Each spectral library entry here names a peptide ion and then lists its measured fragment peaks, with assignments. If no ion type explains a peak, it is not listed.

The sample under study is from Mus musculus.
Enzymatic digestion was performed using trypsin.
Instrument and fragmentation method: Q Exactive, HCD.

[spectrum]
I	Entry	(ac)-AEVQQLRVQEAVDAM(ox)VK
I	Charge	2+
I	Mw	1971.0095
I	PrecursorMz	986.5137
   peak_mz  intensity      label
  147.1132          5         y1
  243.0985          2         b2
  246.1820          6         y2
  329.2194          3   y3-CH4SO
  334.1076          1 int. DAM(ox)
  342.1665          2         b3
  393.2186          3         y3
  400.2568          5   y4-CH4SO
  464.2541         14         y4
  515.2831          3   y5-CH4SO
  579.2783          5         y5
  612.3232          4      b10²⁺
  647.8412          6      b11²⁺
  678.3446          2         y6
  697.3757          4      b12²⁺
  850.4420          2     b7-NH3
  865.4724          3      y15²⁺
  867.4713          4         b7
  929.9893          1      y16²⁺
  954.5152        100 precursor-CH4SO²⁺
  966.5375          3         b8
  977.5148          5 precursor-H2O²⁺
 1094.5891          4         b9
 1223.6498          4        b10
 1294.6823          5        b11
 1393.7531          8        b12
 1508.7751         16        b13
 1579.8180          3        b14
 1662.8529          3  b15-CH4SO
 1726.8542          3        b15
 1761.9193          1  b16-CH4SO
 1825.9232          2        b16
Confidence: 99%

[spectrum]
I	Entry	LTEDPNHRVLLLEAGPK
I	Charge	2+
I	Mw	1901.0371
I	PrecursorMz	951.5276
   peak_mz  intensity      label
  147.1135          3         y1
  185.1653          1 int. VL-CO
  213.1606          1    int. VL
  215.1396          1         b2
  226.1559          4     y2-H2O
  244.1659          8         y2
  301.1879         12         y3
  372.2251         17         y4
  501.2686          8         y5
  614.3500          5         y6
  644.8581          1      b11²⁺
  670.3010          1         b6
  713.4196          3  y13-H2O²⁺
  713.9207          4  y13-NH3²⁺
  722.4263        100      y13²⁺
  727.4383          3         y7
  765.9255          4      b13²⁺
  771.4303          3  y14-NH3²⁺
  779.9400         11      y14²⁺
  801.4396          3      b14²⁺
  829.9491          7      b15²⁺
  840.5188          1         y8
  844.4673          2      y15²⁺
  894.9940          2      y16²⁺
  942.5247         13 precursor-H2O²⁺
  943.0187         25 precursor-NH3²⁺
 1175.6265          2        b10
 1288.7089          3        b11
 1401.7914          6        b12
 1443.8386          1        y13
 1530.8237          9        b13
 1601.8571          5        b14
 1658.8896          6        b15
Confidence: 99%

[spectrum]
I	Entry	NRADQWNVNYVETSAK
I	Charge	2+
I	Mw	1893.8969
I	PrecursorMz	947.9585
   peak_mz  intensity      label
  136.0757          5     imm(Y)
  147.1132         33         y1
  200.1399          4     y2-H2O
  218.1508         26         y2
  254.1251          4     b2-NH3
  271.1541          4         b2
  305.1833         40         y3
  377.1817          5   int. VNY
  388.2215          4     y4-H2O
  406.2312         64         y4
  457.2160         71         b4
  492.7326          4       b8²⁺
  517.2628          5     y5-H2O
  535.2728         46         y5
  549.7560         12       b9²⁺
  585.2765         10         b5
  622.7814          6  b10-NH3²⁺
  631.2908         47      b10²⁺
  634.3409         24         y6
  672.3151          3  b11-NH3²⁺
  680.8223          5      b11²⁺
  736.8383          7  b12-NH3²⁺
  745.3472         11      b12²⁺
  771.3540         15         b6
  797.4052         13         y7
  830.3801          6  b14-H2O²⁺
  857.4049          3         a7
  874.9033          4      b15²⁺
  885.3857         20         b7
  911.4503         21         y8
  938.9537         45 precursor-H2O²⁺
  939.4477        100 precursor-NH3²⁺
  956.4738          6         a8
  984.4612         36         b8
 1010.5137          4         y9
 1098.5087         28         b9
 1124.5684         10        y10
 1233.5809          6        a10
 1261.5760         32        b10
 1310.6539          4        y11
 1332.6454         10        a11
 1360.6481         44        b11
 1421.6932         10    y12-NH3
 1438.7039         25        y12
 1489.6893         46        b12
 1572.7448          4    b13-H2O
 1590.7432         15        b13
 1677.7581         12        b14
 1720.8163          4        a15
 1748.8044         17        b15
Confidence: 99%

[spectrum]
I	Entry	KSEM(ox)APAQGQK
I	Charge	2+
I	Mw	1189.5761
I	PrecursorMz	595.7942
   peak_mz  intensity      label
   84.0452          7 imm(E-H2O)
   84.0816         70 imm(K-NH3)
  101.0716          8     imm(Q)
  101.1080          8         a1
  129.1026        100     y1-H2O
  130.0866         17     y1-NH3
  147.1131         31         y1
  198.1240          4     b2-H2O
  216.1351          7         b2
  240.1335          4   int. APA
  257.1610          6     y2-H2O
  258.1449          8     y2-NH3
  275.1721          6         y2
  297.1562          9   int. PAQ
  315.1666          4     y3-NH3
  332.1931         22         y3
  345.1767          5         b3
  428.2148          7   b4-CH4SO
  443.2280          3     y4-NH3
  458.7146          3       b9²⁺
  460.2519          7         y4
  482.2334          4 int. PAQGQ
  499.2551          5   b5-CH4SO
  563.2497         11         b5
  563.7972         92 precursor-CH4SO²⁺
  586.7917         24 precursor-H2O²⁺
  587.2867         35 precursor-NH3²⁺
  611.3182          3     y6-NH3
  628.3426         35         y6
  699.3789         13         y7
  731.3401          8         b7
  782.4185          6   y8-CH4SO
  795.3952          3   b8-CH4SO
  846.4124          9         y8
  859.4019          7         b8
  911.4583          4   y9-CH4SO
  975.4568          8         y9
  980.4823          4  b10-CH4SO
  998.4901         17  y10-CH4SO
 1044.4788         10        b10
 1062.4899         19        y10
Confidence: 99%

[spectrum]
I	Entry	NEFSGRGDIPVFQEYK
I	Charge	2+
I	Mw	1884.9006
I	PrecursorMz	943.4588
   peak_mz  intensity      label
  130.0867         16     y1-NH3
  136.0762         12     imm(Y)
  147.1131         24         y1
  169.1340          3 int. PV-CO
  197.1291          5    int. PV
  216.0977          5         a2
  244.0926         13         b2
  258.1085         11    int. QE
  276.1351         15    int. FQ
  292.1661          8     y2-H2O
  310.1765         74         y2
  344.1956          3   int. PVF
  391.1615          8         b3
  405.1776         15   int. FQE
  421.2114         18     y3-H2O
  439.2187         25         y3
  472.2554         11  int. PVFQ
  537.2573          7      b10²⁺
  549.2695          7     y4-H2O
  550.2537         11     y4-NH3
  567.2776         25         y4
  586.7870         10      b11²⁺
  601.3006         16 int. PVFQE
  660.3248          7      b12²⁺
  691.3155         11         b6
  714.3468         43         y5
  724.3529          9      b13²⁺
  764.3621          3 int. PVFQEY
  788.8783         15      b14²⁺
  813.4129          3         y6
  821.9160         22      y14²⁺
  863.3644         73         b8
  893.4470          3     y7-NH3
  910.4683         73         y7
  934.4619         12 precursor-H2O²⁺
  934.9481         57 precursor-NH3²⁺
  959.4245          8     b9-NH3
  976.4496        100         b9
 1023.5513         25         y8
 1073.5081          3        b10
 1144.5813         16        a11
 1172.5710         63        b11
 1195.6028          9        y10
 1291.6499          6        a12
 1319.6394         45        b12
 1419.7061          7        a13
 1447.7017         31        b13
 1548.7450         10        a14
 1576.7408         55        b14
 1739.8065         17        b15
Confidence: 99%